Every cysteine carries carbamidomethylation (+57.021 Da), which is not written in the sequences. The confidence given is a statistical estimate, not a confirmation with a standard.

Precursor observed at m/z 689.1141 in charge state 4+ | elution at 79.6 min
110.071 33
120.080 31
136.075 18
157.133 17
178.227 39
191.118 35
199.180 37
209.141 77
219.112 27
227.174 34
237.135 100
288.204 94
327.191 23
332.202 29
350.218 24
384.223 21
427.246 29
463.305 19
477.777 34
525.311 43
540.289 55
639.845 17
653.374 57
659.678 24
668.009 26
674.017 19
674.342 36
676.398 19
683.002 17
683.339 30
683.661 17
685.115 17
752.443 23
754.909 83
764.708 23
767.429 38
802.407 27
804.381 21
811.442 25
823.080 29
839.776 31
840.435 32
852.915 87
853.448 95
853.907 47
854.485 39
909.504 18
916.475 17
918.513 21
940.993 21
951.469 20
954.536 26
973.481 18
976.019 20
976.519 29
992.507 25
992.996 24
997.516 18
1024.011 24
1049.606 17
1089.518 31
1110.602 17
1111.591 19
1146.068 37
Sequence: HVIIIMTDGLHNMGGDPVTVIHDIR
Match probability: 99%
Mods: none
Calculated monoisotopic mass: 2752.4153 Da
Precursor mass error: +4.4 ppm
Explained intensity: 51%
Backbone bonds with an ion: 13 of 24
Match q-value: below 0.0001
Neutral mass: 2752.427 Da
Order not fixed by the main ion series: H1-V2, D8-M13, G14-D16, P17-V18, H22-D23, I24-R25
Peak annotations:
ion	m/z
imm. H	110.07
int(II-CO)	199.18
a2	209.14
int(II)	227.17
b2	237.14
y2	288.20
y5^2	327.19
b3-H2O	332.20
b3	350.22
y7^2	427.25
b4	463.31
y9^2	525.31
y4	540.29
y12^2	639.85
y5	653.37
b19^3	668.01
y19^3	683.00
y19^3 isotope	683.34
y6	752.44
y23^3	839.78
b16^2	852.92
y18^2	973.48
b19-H2O^2	992.51
b19-NH3^2	993.00
y19^2	1024.01
y9	1049.61
y20^2	1089.52
y21^2	1146.07

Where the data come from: The protein sample was treated with trypsin for digestion. Instrument: Orbitrap Fusion Lumos (fragmentation by HCD).